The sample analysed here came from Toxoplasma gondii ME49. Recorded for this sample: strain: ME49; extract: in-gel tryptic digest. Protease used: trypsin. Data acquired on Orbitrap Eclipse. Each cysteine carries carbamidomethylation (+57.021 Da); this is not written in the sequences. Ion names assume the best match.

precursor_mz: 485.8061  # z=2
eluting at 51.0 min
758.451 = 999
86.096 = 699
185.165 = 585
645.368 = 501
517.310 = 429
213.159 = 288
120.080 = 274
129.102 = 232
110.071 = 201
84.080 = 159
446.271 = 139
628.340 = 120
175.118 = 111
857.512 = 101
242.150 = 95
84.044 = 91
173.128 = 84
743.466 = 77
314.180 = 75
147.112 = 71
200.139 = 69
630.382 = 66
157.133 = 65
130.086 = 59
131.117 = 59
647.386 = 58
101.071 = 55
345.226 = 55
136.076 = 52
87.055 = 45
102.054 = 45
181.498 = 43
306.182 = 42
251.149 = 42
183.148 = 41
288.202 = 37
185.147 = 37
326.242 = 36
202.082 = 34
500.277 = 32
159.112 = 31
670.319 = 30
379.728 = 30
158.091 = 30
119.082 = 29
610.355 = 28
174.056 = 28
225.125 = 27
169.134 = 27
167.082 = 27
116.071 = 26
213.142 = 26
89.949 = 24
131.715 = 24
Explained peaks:
y1+ 175.118
y2+ 288.202
y3+ 345.226
y4+ 446.271
y5+ 517.310
y6+ 645.368
y7+ 758.451
y7++ 379.728
y8+ 857.512
b2+ 213.159
b3+ 326.242
y1-NH3+ 158.091
y5-NH3+ 500.277
y6-NH3+ 628.340
y6-H2O++ 314.180
a2+ 185.165
internal LQ 242.150
Imm-Q-NH3 84.044
Imm-L/I 86.096
Imm-Q 101.071
Peptide candidates:
#1 LVLQATGLR (very high)
PTMs: none
Chemical formula: C43H79N13O12
Theoretical neutral mass: 969.5971 Da
Mass error: +0.5 ppm
Cleavages seen: 8 of 8
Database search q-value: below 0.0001
Organism: Toxoplasma gondii
Precursor neutral mass: 969.598 Da